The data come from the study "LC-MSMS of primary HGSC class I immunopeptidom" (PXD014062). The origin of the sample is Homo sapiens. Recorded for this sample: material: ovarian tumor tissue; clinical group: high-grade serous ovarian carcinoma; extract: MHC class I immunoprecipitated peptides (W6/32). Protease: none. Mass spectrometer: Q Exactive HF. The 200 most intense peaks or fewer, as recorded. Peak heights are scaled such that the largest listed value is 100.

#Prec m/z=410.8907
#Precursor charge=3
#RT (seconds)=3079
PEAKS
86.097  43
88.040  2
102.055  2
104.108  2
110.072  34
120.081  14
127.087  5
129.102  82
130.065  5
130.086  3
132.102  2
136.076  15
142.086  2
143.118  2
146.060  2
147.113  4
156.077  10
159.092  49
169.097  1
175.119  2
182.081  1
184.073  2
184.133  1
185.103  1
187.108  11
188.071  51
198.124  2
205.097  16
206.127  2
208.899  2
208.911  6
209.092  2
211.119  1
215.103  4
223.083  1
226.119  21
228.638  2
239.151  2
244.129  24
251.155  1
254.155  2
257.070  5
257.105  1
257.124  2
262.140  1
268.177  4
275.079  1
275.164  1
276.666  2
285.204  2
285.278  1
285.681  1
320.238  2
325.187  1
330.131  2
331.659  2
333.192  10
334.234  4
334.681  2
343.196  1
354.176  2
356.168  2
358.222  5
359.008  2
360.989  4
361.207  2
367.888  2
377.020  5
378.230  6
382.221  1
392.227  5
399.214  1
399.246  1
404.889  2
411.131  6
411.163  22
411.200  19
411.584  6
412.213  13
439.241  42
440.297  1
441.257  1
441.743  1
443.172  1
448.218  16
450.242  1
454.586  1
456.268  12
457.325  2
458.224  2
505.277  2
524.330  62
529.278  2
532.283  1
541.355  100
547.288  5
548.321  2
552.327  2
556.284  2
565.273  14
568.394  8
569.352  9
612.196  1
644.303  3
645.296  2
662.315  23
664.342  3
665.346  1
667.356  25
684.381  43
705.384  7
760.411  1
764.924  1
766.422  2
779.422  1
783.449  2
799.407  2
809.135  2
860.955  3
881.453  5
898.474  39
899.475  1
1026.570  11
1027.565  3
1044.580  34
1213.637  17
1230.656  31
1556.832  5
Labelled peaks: 205.097 = y1 +W, 333.192 = y2 +K, 448.218 = y3 +D, 547.288 = y4 +V, 662.315 = y5 +D, 331.659 = y5^2, 285.204 = b2 +KR, 399.246 = b3 +N, 456.268 = b4 +G, 228.638 = b4^2, 569.352 = b5 +I, 684.381 = b6 +D, 783.449 = b7 +V, 392.227 = b7^2, 898.474 = b8 +D, 1026.570 = b9 +K, 529.278 = y4-18, 644.303 = y5-18, 268.177 = b2-17, 382.221 = b3-17, 439.241 = b4-17, 552.327 = b5-17, 276.666 = b5-17^2, 667.356 = b6-17, 766.422 = b7-17, 881.453 = b8-17, 505.277 = b9-17^2, 541.355 = a5, 404.889 = prec-18^3, 1230.656 = prec, 330.131 = internal DVD, 343.196 = internal VDK, 441.257 = internal RNGI, 458.224 = internal DVDK, 86.097 = imm. L/I, 88.040 = imm. D, 159.092 = imm. W, 899.475 = b8 13C, 1027.565 = b9 13C
Putative peptide: KRNGIDVDKW [0.99]
Monoisotopic mass: 1229.6517 Da
Precursor error: -1.1 ppm
Intensity explained: 46%
Bonds covered: 8 of 9
Source protein: Deoxynucleoside triphosphate triphosphohydrolase SAMHD1 (SAMHD1, Q9Y3Z3)
Position in protein: 304-313
Measured neutral mass: 1229.650 Da
Residues whose order the peaks leave open: K1-R2